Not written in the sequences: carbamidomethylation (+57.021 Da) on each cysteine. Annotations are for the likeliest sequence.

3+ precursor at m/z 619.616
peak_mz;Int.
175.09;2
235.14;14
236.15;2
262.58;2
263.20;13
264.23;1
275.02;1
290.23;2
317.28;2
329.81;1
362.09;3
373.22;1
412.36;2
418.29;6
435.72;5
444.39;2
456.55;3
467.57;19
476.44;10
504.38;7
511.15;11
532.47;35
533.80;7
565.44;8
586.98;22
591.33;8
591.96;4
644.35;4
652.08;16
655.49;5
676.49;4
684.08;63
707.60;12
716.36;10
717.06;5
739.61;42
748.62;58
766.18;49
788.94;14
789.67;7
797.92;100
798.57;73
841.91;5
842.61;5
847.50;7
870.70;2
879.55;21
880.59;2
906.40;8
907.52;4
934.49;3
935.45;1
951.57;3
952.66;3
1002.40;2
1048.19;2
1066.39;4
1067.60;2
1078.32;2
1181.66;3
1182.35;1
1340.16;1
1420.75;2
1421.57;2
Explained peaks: y1 +R = 175.09, y2 +D = 290.23, y3 +K = 418.29, y6++ +M[Oxidation]EE = 412.36, y7 +Q = 951.57, y7++ = 476.44, y8 +D = 1066.39, y8++ = 533.80, y10++ +KD = 655.49, y11++ +G = 684.08, y12++ +E = 748.62, y13++ +V = 797.92, y13+++ = 532.47, y14++ +Y = 879.55, y14+++ = 586.98, b2 +VY = 263.20, b3 +V = 362.09, b8 = 906.40, b14++ = 841.91, y7-NH3 = 934.49, y12-H2O++ = 739.61, y13-H2O++ = 788.94, a2 = 235.14, y7-H2O++ or y7-NH3++ = 467.57, y9++ or b10++ = 591.33, b8 13C = 907.52, y7-NH3 13C = 935.45
Ranked matches:
- VYVEGKDDQM[Oxidation]EEKDR	99%
Elemental formula: C76H121N21O31S
Theoretical neutral mass: 1855.8258 Da
Share of listed intensity explained: 64%
Backbone bonds with an ion: 11 of 14
Source protein: DNA topoisomerase 1 (topA, P39814)
Neutral mass: 1855.826 Da
Residues whose order the peaks leave open: K6-D7, M10-E12

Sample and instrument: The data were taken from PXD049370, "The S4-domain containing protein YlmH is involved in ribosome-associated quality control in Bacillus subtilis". Source organism: Bacillus subtilis subsp. subtilis str. 168. Proteolysis: trypsin. Acquisition instrument: Q Exactive Plus. The fragment scans are low resolution (about ±0.5 m/z).